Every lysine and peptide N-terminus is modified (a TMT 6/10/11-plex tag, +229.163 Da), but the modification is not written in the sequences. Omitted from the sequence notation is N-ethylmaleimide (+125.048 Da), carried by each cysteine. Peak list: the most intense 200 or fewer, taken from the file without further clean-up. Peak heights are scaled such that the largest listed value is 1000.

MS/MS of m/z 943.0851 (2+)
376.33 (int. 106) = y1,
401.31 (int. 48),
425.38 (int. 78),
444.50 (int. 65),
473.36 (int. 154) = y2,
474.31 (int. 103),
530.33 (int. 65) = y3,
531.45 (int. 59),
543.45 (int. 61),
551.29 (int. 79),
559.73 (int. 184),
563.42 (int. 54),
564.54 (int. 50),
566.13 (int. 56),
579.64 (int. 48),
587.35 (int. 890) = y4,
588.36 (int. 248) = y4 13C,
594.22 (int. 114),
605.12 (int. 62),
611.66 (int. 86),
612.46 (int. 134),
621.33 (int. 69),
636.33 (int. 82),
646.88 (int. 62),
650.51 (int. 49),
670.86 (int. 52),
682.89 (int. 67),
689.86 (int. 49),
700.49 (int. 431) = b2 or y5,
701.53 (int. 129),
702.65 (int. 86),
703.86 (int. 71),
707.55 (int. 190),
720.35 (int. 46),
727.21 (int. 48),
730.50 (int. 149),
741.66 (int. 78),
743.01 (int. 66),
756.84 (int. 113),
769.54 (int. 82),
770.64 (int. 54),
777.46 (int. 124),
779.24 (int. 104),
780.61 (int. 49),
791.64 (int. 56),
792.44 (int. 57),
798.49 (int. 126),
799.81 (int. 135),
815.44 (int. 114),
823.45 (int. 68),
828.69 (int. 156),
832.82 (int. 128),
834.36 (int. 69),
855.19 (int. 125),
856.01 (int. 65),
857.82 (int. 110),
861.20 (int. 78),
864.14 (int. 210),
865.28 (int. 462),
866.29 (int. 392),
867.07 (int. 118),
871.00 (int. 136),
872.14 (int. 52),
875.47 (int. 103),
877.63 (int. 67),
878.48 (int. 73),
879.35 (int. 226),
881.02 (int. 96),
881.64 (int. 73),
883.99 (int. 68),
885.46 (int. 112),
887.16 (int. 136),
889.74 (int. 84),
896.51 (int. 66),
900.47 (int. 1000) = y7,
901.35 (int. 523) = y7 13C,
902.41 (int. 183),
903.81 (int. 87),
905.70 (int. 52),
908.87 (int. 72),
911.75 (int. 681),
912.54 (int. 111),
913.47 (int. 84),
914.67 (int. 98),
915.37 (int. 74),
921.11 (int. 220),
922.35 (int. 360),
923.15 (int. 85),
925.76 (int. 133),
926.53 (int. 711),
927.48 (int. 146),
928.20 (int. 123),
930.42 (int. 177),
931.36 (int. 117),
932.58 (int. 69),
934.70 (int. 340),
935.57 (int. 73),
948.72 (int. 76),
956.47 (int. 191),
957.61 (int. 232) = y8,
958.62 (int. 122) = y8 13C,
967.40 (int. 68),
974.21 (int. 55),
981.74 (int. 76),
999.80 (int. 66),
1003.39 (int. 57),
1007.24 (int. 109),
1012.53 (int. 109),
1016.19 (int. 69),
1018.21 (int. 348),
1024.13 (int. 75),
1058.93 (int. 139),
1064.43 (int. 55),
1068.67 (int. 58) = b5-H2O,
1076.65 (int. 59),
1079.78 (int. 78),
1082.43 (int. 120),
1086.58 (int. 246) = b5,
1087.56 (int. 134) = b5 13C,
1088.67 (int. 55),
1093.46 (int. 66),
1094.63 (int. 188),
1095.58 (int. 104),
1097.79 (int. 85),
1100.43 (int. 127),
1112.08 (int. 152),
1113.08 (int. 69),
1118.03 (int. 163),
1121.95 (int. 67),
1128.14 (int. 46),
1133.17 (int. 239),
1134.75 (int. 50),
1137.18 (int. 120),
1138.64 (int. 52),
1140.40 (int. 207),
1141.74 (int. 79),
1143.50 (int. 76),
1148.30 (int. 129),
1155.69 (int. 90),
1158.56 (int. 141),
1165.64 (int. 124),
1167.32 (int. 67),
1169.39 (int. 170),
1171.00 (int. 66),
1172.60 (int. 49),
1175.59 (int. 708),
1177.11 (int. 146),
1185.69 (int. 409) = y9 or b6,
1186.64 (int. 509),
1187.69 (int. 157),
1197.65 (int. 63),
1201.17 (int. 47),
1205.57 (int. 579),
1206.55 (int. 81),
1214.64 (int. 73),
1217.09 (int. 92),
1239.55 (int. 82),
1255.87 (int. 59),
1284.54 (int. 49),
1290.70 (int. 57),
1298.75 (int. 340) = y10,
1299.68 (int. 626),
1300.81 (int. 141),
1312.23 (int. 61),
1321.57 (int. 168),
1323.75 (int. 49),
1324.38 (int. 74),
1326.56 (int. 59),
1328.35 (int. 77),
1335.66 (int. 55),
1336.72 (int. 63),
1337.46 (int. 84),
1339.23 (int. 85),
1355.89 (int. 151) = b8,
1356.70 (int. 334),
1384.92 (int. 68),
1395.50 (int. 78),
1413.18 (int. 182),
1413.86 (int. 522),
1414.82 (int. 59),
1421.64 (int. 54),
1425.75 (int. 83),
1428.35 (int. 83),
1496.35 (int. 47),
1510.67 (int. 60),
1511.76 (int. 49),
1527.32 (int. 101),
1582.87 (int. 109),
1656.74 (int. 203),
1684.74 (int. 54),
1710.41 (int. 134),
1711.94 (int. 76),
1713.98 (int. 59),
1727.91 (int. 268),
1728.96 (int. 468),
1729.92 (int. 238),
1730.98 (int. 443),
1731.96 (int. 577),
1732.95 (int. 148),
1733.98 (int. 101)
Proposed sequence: KLCGTVLGGPK
ID confidence: 99%
Modified residues: only the fixed ones
Formula: C77[13C]12H152N17[15N]3O21S
Calculated monoisotopic mass: 1884.1475 Da
Mass error: +4.3 ppm
Precursor neutral mass: 1884.156 Da
Stretches of unproven order: L2-C3, V6-L7

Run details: Taxon: Mus musculus. Digest: trypsin. Fragmentation was carried out by CID, with LTQ Orbitrap Velos as the instrument. Fragment m/z values are accurate only to about 0.5.